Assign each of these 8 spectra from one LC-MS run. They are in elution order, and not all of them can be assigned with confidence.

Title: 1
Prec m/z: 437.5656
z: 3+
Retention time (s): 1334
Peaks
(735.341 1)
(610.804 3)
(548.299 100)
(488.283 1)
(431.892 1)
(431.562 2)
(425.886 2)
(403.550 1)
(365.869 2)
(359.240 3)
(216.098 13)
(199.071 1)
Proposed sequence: TNPRPAN[+0.9840]AEAIR - favoured, 70%; or TNPR[+0.9840]PANAEAIR - outside chance, 5%; or none of these - outside chance, 25%
Ions assigned (first sequence): b2-NH3 = 199.071; b2 = 216.098; y3 = 359.240; y10+++ = 365.869; prec-H2O+++ = 431.562; prec-NH3+++ = 431.892; y4 = 488.283; y10++ = 548.299; b7-NH3 = 735.341

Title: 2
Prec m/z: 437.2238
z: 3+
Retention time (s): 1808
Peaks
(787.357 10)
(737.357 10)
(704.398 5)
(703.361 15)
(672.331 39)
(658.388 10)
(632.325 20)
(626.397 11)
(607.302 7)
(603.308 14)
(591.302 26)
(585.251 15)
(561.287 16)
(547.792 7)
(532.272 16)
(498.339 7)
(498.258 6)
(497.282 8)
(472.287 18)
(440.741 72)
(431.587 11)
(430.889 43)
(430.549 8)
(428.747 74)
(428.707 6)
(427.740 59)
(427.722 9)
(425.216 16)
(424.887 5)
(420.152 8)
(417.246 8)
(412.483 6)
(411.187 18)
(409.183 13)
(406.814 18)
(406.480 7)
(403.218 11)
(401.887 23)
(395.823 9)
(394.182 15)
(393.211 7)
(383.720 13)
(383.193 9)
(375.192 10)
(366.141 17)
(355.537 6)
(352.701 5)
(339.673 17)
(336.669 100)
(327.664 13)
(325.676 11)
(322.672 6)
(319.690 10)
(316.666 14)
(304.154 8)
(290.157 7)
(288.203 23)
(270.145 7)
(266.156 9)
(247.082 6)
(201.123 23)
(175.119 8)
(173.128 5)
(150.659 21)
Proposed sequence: AGPHIMAADEAVK - uncertain, 50%; or none of these - uncertain, 50%
Ions assigned: b6++ = 304.154; y6++ = 316.666; b7++ = 339.673; b8++ = 375.192; y5 = 561.287; y11++ = 591.302; b6 = 607.302; y6 = 632.325; y7 = 703.361

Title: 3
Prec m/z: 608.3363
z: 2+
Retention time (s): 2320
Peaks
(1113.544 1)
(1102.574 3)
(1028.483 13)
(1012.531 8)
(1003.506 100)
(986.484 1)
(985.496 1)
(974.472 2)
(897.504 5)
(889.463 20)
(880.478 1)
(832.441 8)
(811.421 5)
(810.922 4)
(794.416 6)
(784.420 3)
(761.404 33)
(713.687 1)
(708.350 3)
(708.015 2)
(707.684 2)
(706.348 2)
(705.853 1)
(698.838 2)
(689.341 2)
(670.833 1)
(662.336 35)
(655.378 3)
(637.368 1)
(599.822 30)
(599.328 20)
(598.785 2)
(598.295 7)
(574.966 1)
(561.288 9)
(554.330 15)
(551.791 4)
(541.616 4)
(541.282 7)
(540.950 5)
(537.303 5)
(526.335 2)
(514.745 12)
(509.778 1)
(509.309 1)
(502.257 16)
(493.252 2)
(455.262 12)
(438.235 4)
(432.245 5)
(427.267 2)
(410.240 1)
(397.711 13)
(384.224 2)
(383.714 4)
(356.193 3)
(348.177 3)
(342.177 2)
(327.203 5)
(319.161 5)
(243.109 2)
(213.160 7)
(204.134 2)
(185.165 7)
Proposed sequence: IVNGAVTELDGK - secure, 99%
Monoisotopic mass: 1214.6507 Da | Explained intensity: 77% | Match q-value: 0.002 | Order not shown by the fragments: G11-K12
Ions assigned: a2 = 185.165; y2 = 204.134; b2 = 213.160; NGA internal = 243.109; y3 = 319.161; b3 = 327.203; VNGA internal = 342.177; b4 = 384.224; a5 = 427.267; y4 = 432.245; b5-NH3 = 438.235; b5 = 455.262; y10-H2O++ = 493.252; y10++ = 502.257; a6 = 526.335; b6-NH3 = 537.303; y11++ = 551.791; b6 = 554.330; y5 = 561.288; prec-H2O++ = 599.328; prec-NH3++ = 599.822; b7-H2O = 637.368; b7 = 655.378; y6 = 662.336; y7 = 761.404; b8 = 784.420; y8 = 832.441; b9-NH3 = 880.478; y9 = 889.463; b9 = 897.504; y10-H2O = 985.496; y10-NH3 = 986.484; y10 = 1003.506; b10 = 1012.531; y11 = 1102.574

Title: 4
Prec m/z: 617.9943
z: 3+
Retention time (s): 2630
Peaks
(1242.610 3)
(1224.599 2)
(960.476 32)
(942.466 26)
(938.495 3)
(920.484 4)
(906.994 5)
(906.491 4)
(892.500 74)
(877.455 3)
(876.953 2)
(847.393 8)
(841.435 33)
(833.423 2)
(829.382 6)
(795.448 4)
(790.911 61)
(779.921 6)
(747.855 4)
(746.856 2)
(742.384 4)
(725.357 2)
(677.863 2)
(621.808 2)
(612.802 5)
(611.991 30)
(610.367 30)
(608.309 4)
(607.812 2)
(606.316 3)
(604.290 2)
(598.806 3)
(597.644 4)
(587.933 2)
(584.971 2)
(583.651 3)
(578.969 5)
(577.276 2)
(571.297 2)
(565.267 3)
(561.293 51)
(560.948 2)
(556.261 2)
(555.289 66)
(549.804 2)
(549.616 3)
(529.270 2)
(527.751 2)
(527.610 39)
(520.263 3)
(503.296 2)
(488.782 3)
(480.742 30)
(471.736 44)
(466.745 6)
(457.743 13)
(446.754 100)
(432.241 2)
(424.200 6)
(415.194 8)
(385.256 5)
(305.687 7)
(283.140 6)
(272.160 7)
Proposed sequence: unassigned

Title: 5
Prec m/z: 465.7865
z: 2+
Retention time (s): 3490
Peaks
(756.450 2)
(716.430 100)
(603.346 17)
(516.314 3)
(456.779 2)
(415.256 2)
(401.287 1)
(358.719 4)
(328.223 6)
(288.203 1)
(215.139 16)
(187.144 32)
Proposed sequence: TIISDIIR - secure, 99%
Monoisotopic mass: 929.5546 Da | Explained intensity: 100% | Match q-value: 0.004 | Order not shown by the fragments: T1-I2
Ions assigned: a2 = 187.144; b2 = 215.139; y2 = 288.203; b3 = 328.223; y6++ = 358.719; y3 = 401.287; b4 = 415.256; prec-H2O++ = 456.779; y4 = 516.314; y5 = 603.346; y6 = 716.430; b7 = 756.450

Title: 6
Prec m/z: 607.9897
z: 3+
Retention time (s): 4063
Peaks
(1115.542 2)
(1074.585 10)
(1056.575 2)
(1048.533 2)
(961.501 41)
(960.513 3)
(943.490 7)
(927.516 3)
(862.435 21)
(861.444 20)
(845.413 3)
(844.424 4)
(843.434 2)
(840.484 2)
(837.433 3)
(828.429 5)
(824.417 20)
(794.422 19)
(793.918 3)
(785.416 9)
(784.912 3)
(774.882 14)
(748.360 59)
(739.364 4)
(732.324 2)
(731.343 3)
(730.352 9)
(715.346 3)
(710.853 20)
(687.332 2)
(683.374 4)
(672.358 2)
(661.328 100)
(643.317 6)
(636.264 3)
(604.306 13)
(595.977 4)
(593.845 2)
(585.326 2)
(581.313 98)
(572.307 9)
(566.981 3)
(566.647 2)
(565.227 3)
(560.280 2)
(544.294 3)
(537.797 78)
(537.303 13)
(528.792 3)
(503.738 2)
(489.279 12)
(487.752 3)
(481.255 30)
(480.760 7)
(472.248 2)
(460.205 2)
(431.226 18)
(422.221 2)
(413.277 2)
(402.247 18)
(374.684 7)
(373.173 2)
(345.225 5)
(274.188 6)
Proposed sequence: SFSNEAILVISGDSGAVR - probable, 90%
Monoisotopic mass: 1820.9268 Da | Explained intensity: 57% | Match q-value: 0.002 | Order not shown by the fragments: S1-F2, S3-E5, V17-R18
Ions assigned: y2 = 274.188; y3 = 345.225; ISGD internal = 373.173; y8++ = 374.684; y4 = 402.247; LVIS internal = 413.277; y9-H2O++ = 422.221; y9++ = 431.226; y5-NH3 = 472.248; y10++ = 480.760; y5 = 489.279; y11-NH3++ = 528.792; y11++ = 537.303; b5 = 565.227; y12-NH3++ = 585.326; y12++ = 593.845; y6 = 604.306; b6 = 636.264; y7-H2O = 643.317; y7 = 661.328; y8-H2O = 730.352; b7-H2O = 731.343; b7-NH3 = 732.324; y8 = 748.360; y16-H2O++ = 785.416; y16++ = 794.422; y9-H2O = 843.434; b8-H2O = 844.424; b8-NH3 = 845.413; y9 = 861.444; b8 = 862.435; b9-H2O = 943.490; y10 = 960.513; b9 = 961.501; b10-H2O = 1056.575; b10 = 1074.585

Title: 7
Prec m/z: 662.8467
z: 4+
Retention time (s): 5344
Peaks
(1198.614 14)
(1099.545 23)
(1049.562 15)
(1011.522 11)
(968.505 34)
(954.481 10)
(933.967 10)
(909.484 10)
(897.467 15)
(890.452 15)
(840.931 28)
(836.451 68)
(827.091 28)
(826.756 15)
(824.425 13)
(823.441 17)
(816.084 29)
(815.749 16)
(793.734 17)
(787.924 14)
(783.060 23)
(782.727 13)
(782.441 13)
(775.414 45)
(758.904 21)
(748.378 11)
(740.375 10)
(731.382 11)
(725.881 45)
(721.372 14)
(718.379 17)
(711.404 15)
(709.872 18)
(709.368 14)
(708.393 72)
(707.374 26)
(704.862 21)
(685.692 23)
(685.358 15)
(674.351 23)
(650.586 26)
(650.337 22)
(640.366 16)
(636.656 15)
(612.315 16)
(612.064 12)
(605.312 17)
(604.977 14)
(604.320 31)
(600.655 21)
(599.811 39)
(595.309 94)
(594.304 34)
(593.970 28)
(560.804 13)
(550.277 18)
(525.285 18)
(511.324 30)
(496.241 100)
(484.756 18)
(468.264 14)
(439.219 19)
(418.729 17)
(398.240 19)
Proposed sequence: GLVGAIEAADAMVKW[+15.9949]ANVQLVGYEK - uncertain, 60%; or GLVGAIEAADAM[+15.9949]VKWANVQLVGYEK - outside chance, 10%; or none of these - outside chance, 30%
Ions assigned (first sequence): b5 = 398.240; y7++ = 418.729; y3 = 439.219; y8++ = 468.264; y4 = 496.241; b6 = 511.324; y9++ = 525.285; y10++ = 560.804; y5 = 595.309; b7 = 640.366; y6 = 708.393; b8 = 711.404; y12++ = 725.881; b9 = 782.441; y22+++ = 793.734; y23+++ = 826.756; y23+++ isotope = 827.091; y7 = 836.451; b10 = 897.467; y16++ = 933.967; b11 = 968.505; y9 = 1049.562; b12 = 1099.545; b13 = 1198.614

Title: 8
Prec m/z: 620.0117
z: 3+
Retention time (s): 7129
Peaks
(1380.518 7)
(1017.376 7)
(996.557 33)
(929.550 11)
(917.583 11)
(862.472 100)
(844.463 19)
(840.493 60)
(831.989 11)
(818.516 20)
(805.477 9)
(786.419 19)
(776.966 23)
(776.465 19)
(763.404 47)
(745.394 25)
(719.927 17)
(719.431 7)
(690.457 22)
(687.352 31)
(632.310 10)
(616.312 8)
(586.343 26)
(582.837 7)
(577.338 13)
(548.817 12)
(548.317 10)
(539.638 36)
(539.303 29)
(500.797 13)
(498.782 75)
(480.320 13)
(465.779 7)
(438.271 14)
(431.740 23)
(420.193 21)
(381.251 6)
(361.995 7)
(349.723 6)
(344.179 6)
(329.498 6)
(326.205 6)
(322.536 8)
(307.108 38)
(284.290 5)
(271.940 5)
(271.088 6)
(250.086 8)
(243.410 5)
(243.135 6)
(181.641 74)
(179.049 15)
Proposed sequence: EIPYFIVPIVAPVIGAC[+57.0215] - secure, 99%
Monoisotopic mass: 1857.0110 Da | Explained intensity: 45% | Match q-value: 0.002 | Order not shown by the fragments: E1-I2, P3-I6, P8-I9, P12-V13
Ions assigned: y1 = 179.049; b2 = 243.135; y2 = 250.086; y3 = 307.108; PIVA internal = 381.251; y4 = 420.193; PVIGA internal = 438.271; y15+++ = 539.303; y15+++ isotope = 539.638; y6 = 616.312; b5-H2O = 632.310; y7 = 687.352; b6-H2O = 745.394; b6 = 763.404; y8 = 786.419; b7-H2O = 844.463; b7 = 862.472; y10 = 996.557

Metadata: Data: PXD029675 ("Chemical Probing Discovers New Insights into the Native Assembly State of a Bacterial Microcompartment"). Sample species: Salmonella enterica subsp. enterica serovar Typhimurium str. LT2. Recorded for this sample: strain: LT2; treatment: DSSO cross-linker. The proteins had been digested by trypsin. Acquired on Orbitrap Fusion Lumos with CID.